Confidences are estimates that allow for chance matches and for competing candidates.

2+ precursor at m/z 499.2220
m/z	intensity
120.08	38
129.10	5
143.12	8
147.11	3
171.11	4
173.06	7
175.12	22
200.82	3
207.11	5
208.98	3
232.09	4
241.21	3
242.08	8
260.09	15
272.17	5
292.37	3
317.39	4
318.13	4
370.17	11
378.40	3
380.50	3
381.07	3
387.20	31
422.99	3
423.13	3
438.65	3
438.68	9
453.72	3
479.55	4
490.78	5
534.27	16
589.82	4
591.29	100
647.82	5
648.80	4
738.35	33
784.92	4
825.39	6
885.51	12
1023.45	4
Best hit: DGSFGFPDR, probability 99%
Formula: C44H60N12O15; Precursor mass error: -0.7 ppm; Backbone bonds with an ion: 6 of 8; Order not fixed by the main ion series: D1-G2, P7-D8
Assigned peaks:
175.12: y(1)
387.20: y(3)
534.27: y(4)
591.29: y(5)
738.35: y(6)
825.39: y(7)
173.06: b(2)
260.09: b(3)
370.17: y(3)-NH3
242.08: b(3)-H2O
232.09: a(3)
120.08: Imm-F

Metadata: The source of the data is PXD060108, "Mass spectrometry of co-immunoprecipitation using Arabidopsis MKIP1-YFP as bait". Derived from Arabidopsis thaliana. Recorded for this sample: strain: Col-0; extract: anti-YFP co-immunoprecipitate. The digesting enzyme was trypsin. The measurements were made on Q Exactive. Peaks come from MaxQuant's processed lists, in which most multiply charged fragments are given as 1+.